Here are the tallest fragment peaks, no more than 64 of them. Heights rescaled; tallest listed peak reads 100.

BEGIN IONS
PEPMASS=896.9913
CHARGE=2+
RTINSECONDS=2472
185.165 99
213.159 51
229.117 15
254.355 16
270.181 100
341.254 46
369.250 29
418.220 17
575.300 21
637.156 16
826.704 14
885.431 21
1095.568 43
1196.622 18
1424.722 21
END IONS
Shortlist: {"VIGVVETPLYFLEEGK": 0.90}
Modifications: none | Explained intensity: 88% | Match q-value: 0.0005 | Source protein: Uncharacterized protein (H312_01970, A0A059F044) | Residues: 955-970 | Organism: Anncaliia algerae | Order not shown by the fragments: V1-I2, V5-E6, P8-L9, Y10-F11, L12-K16
Fragment assignments: y5 (575.300) | y7 (885.431) | y9 (1095.568) | y10 (1196.622) | y12 (1424.722) | b2 (213.159) | b3 (270.181) | b4 (369.250) | a2 (185.165) | a4 (341.254) | int VE (229.117)

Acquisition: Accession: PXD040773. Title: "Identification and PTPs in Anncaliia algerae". Origin (species): Anncaliia algerae. Recorded for this sample: material: purified polar tubes from germinated spores; extract: sequential extract: 2.5% SDS, then 2.5% SDS with 100 mM DTT. The proteins had been digested by trypsin. Fragment spectra were generated by HCD and measured on Q Exactive HF.